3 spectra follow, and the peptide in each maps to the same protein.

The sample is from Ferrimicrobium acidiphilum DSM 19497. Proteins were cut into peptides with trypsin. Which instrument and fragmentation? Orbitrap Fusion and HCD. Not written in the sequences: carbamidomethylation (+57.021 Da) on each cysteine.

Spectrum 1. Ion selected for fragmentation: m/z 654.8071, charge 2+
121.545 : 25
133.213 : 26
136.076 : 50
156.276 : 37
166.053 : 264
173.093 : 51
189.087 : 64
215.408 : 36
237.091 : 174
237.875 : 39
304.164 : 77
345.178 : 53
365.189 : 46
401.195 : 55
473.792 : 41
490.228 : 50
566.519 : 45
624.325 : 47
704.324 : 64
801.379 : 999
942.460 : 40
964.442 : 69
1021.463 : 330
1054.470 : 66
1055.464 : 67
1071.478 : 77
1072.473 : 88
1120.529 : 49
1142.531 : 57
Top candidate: TSVGYPGEVDER 0.99
Identified fragments: immonium Y = 136.08, b2 = 189.09, y2 = 304.16, b4 = 345.18, y7²⁺ = 401.20, b5-H2O = 490.23, y6 = 704.32, y7 = 801.38, y8 = 964.44, y9 = 1021.46, y10 = 1120.53

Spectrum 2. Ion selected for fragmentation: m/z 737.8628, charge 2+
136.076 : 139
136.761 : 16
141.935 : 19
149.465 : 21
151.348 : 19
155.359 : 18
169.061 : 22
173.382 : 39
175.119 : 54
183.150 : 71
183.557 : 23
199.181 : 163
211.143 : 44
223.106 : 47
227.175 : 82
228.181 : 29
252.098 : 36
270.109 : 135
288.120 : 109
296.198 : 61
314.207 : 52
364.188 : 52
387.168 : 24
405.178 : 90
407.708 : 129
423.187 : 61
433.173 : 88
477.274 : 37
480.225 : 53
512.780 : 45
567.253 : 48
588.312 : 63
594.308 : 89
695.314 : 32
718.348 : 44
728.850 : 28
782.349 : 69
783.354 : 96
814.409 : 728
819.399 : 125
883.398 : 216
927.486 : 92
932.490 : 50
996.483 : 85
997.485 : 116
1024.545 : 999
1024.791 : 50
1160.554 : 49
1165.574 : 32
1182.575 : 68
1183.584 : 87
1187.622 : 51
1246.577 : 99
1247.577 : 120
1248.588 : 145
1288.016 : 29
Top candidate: EGTYPLPEAQVDR 0.99
Identified fragments: immonium Y = 136.08, b2-H2O = 169.06, y1 = 175.12, int PL-CO = 183.15, int PL = 211.14, b3-H2O = 270.11, b3 = 288.12, y7²⁺ = 407.71, b4-H2O = 433.17, y9²⁺ = 512.78, y5 = 588.31, y10²⁺ = 594.31, y7 = 814.41, y8 = 927.49, y9 = 1024.55

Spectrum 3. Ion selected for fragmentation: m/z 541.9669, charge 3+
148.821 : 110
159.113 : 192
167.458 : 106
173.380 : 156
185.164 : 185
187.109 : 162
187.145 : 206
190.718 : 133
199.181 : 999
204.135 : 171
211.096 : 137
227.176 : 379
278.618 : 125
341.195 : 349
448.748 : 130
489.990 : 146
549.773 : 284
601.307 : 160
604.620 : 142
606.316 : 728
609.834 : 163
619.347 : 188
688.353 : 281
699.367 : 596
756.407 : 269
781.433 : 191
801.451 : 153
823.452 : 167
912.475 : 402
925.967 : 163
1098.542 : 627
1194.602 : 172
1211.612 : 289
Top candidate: IISVLGEMNNVIHGK 0.99
Identified fragments: y2-NH3 = 187.11, a2 = 199.18, y2 = 204.14, b2 = 227.18, y3 = 341.20, y10²⁺ = 549.77, y11²⁺ = 606.32, y13²⁺ = 699.37, y7 = 781.43, y8 = 912.48, y10 = 1098.54, y11-NH3 = 1194.60

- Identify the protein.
  ATPase family associated with various cellular activities (AAA) (FEAC_03280, A0A0D8FXS8).

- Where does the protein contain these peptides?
  IISVLGEMNNVIHGK (12-26), EGTYPLPEAQVDR (157-169), TSVGYPGEVDER (174-185).

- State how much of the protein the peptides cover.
  Of 325 residues, they cover 40 (12%).